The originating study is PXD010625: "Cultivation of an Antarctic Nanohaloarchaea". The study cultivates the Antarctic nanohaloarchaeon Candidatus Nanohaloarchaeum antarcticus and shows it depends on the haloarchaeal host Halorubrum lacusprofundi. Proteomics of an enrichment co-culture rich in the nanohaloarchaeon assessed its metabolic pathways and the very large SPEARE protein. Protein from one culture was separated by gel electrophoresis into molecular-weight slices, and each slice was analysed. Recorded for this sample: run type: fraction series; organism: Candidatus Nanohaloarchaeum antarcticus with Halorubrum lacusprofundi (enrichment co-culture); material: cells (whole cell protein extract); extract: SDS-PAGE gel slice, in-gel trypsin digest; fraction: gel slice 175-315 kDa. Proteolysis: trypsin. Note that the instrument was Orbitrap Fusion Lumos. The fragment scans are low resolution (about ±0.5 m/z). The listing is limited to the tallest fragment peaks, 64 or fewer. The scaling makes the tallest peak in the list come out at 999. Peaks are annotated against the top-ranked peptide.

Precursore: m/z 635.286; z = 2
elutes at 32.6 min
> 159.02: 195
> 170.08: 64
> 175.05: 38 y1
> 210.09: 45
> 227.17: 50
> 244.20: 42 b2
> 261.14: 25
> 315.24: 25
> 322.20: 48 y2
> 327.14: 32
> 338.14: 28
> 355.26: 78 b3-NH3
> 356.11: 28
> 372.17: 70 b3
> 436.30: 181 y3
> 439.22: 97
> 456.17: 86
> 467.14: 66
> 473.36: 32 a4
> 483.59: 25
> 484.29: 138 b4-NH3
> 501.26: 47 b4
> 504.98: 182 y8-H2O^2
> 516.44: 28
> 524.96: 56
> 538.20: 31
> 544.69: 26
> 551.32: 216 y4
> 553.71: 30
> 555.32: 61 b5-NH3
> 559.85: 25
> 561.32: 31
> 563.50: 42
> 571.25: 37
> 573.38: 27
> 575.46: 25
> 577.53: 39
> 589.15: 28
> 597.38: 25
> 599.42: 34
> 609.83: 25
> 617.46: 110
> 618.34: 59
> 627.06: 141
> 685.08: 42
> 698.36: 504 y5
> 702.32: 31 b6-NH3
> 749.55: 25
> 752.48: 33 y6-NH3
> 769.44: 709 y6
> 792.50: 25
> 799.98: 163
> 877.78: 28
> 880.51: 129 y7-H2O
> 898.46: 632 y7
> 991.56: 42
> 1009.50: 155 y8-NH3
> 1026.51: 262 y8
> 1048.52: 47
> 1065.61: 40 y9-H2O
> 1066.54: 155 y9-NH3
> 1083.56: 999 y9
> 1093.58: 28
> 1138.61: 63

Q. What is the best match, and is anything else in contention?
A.
1) WGQEAFDNFR [99%]

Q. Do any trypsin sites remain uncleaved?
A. None.

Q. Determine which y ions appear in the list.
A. y1, y2, y3, y4, y5, y6, y7, y8 and y9.

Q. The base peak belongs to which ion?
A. m/z: 1083.56 | Ion: y9 | Description: the last 9 residues (GQEAFDNFR), charge 1+